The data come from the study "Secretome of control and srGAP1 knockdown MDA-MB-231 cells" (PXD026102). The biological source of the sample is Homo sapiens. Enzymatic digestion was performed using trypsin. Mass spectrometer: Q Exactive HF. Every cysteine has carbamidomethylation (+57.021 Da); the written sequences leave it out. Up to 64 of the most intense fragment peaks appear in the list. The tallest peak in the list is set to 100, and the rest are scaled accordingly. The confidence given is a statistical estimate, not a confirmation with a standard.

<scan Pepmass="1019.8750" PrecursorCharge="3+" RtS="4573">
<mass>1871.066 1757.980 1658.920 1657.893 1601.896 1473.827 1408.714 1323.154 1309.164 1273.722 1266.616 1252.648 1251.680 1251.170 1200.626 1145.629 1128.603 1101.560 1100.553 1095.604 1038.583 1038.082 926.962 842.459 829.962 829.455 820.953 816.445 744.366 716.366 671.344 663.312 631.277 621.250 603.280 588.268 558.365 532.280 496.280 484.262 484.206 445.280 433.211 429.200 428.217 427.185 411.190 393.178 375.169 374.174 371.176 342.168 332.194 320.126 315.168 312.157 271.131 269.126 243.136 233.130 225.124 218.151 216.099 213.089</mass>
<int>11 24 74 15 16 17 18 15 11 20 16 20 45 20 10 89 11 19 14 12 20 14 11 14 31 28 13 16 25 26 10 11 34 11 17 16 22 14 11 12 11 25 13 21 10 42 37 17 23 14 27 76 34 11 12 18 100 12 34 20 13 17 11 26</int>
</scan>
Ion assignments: 218.151: y2, 332.194: y3, 445.280: y4, 558.365: y5, 1145.629: y10, 1273.722: y11, 1473.827: y13, 1601.896: y15, 1658.920: y16, 829.962: y16++, 1757.980: y17, 1871.066: y18, 1038.082: y20++, 1095.604: y21++, 1251.170: y24++, 271.131: b2, 342.168: b3, 429.200: b4, 315.168: y3-NH3, 1128.603: y10-NH3, 820.953: y16-H2O++, 411.190: b4-H2O, 243.136: a2, 213.089: PD internal, 216.099: SQ internal, 312.157: PDV internal, 320.126: DGF internal, 374.174: PEF internal, 427.185: PDVD internal, 433.211: DGFL internal, 484.206: PDVDG internal, 588.268: PEFVD internal, 631.277: PDVDGF internal, 1038.583: y20++ M+1, 1251.680: y24++ M+1
Ranking:
* [Formyl]-ELASQPDVDGFLVGGASLKPEFVDIINAK	0.85
* something unlisted	0.15
PTMs: formylation on the N-terminus; Molecular formula: C138H217N33O45; Theoretical neutral mass: 3056.5706 Da; Mass error: +10.6 ppm; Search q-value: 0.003; Protein's organism: Homo sapiens; Measured neutral mass: 3056.603 Da; Residues whose order the peaks leave open: E1-L2, P6-V8, G10-F11, G15-A16, S17-L18, P20-D24, A28-K29